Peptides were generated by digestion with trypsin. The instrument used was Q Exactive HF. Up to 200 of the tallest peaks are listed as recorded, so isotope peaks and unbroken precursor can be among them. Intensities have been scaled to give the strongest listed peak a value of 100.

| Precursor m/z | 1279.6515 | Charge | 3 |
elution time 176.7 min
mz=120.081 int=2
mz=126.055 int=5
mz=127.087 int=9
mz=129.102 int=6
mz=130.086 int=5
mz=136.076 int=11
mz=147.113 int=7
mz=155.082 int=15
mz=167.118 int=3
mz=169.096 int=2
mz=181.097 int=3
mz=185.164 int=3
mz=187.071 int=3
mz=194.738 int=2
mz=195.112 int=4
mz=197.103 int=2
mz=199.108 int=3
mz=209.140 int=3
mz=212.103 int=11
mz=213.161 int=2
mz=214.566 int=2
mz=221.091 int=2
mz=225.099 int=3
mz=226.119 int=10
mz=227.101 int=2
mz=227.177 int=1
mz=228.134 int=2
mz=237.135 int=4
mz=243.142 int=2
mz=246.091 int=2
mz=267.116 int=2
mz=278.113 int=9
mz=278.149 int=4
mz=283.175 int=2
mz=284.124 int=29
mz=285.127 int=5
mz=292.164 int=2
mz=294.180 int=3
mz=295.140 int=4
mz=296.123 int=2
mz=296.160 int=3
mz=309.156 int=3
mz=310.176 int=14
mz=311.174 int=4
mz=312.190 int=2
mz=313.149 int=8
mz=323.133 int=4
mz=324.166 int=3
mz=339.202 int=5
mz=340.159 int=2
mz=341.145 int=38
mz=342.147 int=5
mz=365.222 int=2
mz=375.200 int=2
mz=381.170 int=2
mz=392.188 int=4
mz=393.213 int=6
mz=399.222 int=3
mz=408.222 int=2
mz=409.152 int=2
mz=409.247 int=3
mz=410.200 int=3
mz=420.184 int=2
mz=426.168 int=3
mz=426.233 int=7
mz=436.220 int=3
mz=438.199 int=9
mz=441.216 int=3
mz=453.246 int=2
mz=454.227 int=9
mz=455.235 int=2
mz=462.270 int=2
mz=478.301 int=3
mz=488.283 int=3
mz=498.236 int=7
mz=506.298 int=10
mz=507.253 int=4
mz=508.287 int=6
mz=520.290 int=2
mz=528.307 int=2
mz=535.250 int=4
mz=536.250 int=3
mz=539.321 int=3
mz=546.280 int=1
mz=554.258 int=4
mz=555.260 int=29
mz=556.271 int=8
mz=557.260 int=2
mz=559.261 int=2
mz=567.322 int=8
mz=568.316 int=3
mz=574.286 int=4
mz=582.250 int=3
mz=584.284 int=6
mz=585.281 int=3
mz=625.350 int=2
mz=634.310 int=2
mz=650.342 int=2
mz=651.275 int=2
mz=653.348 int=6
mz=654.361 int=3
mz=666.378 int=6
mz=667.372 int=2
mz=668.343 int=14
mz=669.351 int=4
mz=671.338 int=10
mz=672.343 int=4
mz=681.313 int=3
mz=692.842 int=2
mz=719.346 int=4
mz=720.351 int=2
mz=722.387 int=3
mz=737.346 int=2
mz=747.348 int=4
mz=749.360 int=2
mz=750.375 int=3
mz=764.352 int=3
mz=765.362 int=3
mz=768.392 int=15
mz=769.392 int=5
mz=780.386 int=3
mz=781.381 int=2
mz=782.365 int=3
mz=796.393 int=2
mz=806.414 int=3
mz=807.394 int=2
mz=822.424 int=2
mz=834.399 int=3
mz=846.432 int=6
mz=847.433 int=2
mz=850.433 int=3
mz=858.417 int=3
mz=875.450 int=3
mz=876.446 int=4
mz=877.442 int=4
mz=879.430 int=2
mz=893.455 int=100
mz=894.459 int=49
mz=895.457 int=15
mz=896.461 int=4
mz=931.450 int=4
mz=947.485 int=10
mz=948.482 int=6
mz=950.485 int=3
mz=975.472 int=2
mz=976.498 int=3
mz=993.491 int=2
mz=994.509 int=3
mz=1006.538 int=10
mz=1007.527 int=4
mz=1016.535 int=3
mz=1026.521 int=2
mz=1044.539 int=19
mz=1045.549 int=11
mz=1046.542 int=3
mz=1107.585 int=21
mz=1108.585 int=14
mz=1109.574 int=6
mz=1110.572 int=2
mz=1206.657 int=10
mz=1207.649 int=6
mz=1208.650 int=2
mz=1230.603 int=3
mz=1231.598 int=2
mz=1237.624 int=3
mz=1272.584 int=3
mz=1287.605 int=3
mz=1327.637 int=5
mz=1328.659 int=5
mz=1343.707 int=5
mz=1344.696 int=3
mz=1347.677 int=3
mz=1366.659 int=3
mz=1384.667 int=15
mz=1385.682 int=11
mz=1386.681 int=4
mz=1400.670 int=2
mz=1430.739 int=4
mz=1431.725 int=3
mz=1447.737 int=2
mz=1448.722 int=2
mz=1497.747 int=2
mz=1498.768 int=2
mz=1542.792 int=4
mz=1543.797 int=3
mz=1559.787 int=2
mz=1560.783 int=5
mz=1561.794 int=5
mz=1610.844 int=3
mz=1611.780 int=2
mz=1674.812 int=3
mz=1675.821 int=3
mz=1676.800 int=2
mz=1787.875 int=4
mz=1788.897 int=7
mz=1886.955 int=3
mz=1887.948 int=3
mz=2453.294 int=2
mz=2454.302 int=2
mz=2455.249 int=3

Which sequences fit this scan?
GPGEPPPTLFDYLPADGLLVIDESHVTIPQIGGMYK - confident

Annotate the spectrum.
147.113 y1 +K; 310.176 y2 +Y; 441.216 y3 +M; 498.236 y4 +G; 555.260 y5 +G; 668.343 y6 +I; 796.393 y7 +Q; 893.455 y8 +P; 1006.538 y9 +I; 1107.585 y10 +T; 1206.657 y11 +V; 1343.707 y12 +H; 1430.739 y13 +S; 1559.787 y14 +E; 1674.812 y15 +D; 1886.955 y17 +VI; 2453.294 y23; 155.082 b2 +GP; 212.103 b3 +G; 341.145 b4 +E; 438.199 b5 +P; 535.250 b6 +P; 846.432 b9 +PTL; 993.491 b10 +F; 1384.667 b13 +DYL; 129.102 y1-H2O; 130.086 y1-NH3; 292.164 y2-H2O; 323.133 b4-H2O; 420.184 b5-H2O; 1366.659 b13-H2O; 127.087 a2; 313.149 a4; 410.200 a5; 507.253 a6; 167.118 internal-PP-CO; 169.096 internal-PA; 181.097 internal-PT-H2O; 185.164 internal-LV-CO; 187.071 internal-GE; 195.112 internal-PP; 197.103 internal-SH-CO; 199.108 internal-PT; 209.140 internal-HV-CO; 213.161 internal-LV; 225.099 internal-SH; 226.119 internal-PQ; 227.101 internal-EP; 227.177 internal-LL; 228.134 internal-IGG; 237.135 internal-HV; 246.091 internal-GGM; 278.149 internal-PPT-H2O; 284.124 internal-PGE; 294.180 internal-PTL-H2O; 296.160 internal-PPT; 312.190 internal-PTL; 324.166 internal-SHV; 339.202 internal-IPQ; 393.213 internal-PPPT; 399.222 internal-DGLL; 409.152 internal-GGMY; 409.247 internal-PPTL; 426.168 internal-FDY; 453.246 internal-PQIGG; 454.227 internal-PADGL; 506.298 internal-PPPTL; 574.286 internal-PTLFD; 584.284 internal-PQIGGM; 671.338 internal-PPTLFD; 737.346 internal-PTLFDY; 120.081 immonium F; 136.076 immonium Y; 285.127 internal-PGE iso1; 342.147 b4 iso1; 455.235 internal-PADGL iso1; 536.250 b6 iso1; 669.351 y6 iso1; 672.343 internal-PPTLFD iso1; 847.433 b9 iso1; 894.459 y8 iso1; 895.457 y8 iso2; 896.461 y8 iso3; 1108.585 y10 iso1; 1385.682 b13 iso1; 1386.681 b13 iso2; 1675.821 y15 iso1; 1887.948 y17 iso1; 2454.302 y23 iso1

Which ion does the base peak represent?
m/z 893.455 is identified as y8, representing the last 8 residues (PQIGGMYK), charge 1+.

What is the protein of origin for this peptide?
UvrABC system protein B (uvrB, B4ESU7, Proteus mirabilis), residues 317 to 352.